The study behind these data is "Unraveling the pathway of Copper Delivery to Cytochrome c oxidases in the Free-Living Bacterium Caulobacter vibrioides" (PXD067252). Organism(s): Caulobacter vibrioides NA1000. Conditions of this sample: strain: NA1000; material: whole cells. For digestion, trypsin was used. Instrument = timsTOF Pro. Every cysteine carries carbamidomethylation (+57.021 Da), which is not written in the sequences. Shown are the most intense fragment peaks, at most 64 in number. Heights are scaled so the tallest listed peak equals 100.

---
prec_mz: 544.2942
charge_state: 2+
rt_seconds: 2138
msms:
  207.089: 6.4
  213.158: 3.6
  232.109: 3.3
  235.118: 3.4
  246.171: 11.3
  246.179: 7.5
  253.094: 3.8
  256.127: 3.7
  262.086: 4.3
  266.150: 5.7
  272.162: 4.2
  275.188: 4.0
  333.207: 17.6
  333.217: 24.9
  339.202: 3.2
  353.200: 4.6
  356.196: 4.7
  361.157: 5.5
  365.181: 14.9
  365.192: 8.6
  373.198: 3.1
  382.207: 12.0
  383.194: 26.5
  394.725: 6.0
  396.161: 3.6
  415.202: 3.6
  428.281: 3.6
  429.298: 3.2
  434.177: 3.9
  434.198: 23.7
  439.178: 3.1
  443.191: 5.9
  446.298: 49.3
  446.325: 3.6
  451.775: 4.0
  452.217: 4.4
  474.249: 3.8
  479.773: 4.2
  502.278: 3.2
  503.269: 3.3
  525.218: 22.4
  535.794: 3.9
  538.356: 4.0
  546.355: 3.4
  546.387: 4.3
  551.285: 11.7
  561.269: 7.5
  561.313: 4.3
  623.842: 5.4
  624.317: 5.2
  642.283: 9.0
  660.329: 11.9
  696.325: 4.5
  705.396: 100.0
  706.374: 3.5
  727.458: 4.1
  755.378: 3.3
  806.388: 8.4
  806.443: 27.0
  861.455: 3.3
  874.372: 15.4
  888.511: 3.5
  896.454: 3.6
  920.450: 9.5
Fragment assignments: 246.179 y2 +VK, 333.217 y3 +S, 446.298 y4 +L, 705.396 y6 +CV, 353.200 y6²⁺, 806.443 y7 +T, 383.194 b4, 642.283 b6 +CV, 755.378 b7 +L, 428.281 y4-H2O, 394.725 y7-H2O²⁺, 479.773 y9-H2O²⁺, 365.181 b4-H2O, 525.218 b5-H2O, 213.158 int. VL, 262.086 int. TC, 272.162 int. GLT, 361.157 int. TCV
Proposed peptide: [Glu->pyro-Glu]-EGLTCVLSVK
Probability: 60%
Measured neutral mass: 1086.574 Da